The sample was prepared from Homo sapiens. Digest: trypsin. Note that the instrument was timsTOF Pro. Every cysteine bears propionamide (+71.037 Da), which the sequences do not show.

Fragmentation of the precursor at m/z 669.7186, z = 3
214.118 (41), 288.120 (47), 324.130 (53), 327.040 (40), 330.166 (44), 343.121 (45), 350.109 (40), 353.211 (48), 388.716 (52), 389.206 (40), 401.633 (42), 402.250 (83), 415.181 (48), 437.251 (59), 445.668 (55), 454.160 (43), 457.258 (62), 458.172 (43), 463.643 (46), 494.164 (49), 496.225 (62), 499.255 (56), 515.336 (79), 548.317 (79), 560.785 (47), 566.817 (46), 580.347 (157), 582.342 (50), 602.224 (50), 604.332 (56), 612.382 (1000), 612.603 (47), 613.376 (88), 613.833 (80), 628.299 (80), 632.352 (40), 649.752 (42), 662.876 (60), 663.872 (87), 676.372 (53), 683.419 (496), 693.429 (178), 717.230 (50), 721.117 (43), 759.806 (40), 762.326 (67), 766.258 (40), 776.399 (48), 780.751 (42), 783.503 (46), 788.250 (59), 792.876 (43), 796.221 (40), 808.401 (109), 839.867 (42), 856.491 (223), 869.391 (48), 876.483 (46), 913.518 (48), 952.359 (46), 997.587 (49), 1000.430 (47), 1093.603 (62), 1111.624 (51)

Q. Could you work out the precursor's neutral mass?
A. 2006.134 Da, obtained as 3 × (m/z − 1.00728).

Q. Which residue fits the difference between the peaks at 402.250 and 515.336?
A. Gap 113.086: leucine or isoleucine (L/I), residue mass 113.084.

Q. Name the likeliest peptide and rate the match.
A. LPQIQLYGPTNVAPIINR
Posterior probability: 0.99

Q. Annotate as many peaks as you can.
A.
internal-NV	214.118
y3	402.250
y4	515.336
b5	580.347
y5	612.382
y6	683.419
b6	693.429
b7	856.491
b8	913.518
y9	997.587
b10-H2O	1093.603
b10	1111.624

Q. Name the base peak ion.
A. Peak m/z 612.382 -> y5: the last 5 residues (PIINR), charge 1+.